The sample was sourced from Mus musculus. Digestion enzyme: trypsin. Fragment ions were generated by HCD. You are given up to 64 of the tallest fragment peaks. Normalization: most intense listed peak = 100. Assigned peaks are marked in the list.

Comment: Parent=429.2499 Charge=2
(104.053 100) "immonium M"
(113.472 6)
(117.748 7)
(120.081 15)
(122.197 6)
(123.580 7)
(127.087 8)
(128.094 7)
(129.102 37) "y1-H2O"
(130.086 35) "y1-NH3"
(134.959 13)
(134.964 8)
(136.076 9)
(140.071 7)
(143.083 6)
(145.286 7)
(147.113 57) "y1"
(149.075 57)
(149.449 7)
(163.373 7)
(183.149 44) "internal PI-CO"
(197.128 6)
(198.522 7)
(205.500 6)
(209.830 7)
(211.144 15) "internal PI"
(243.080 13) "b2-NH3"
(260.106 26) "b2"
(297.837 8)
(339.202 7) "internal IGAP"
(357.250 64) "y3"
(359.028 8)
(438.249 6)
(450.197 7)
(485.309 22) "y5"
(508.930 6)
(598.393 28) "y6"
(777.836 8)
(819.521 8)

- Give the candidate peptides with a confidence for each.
  1) MQIGAPIK [95%]

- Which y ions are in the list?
  y1, y3, y5 and y6.

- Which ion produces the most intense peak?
  What appears at m/z 104.053 is immonium M, namely the immonium ion of methionine.

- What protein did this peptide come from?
  Polypeptide N-acetylgalactosaminyltransferase 3 (Galnt3, P70419), residues 80 to 87.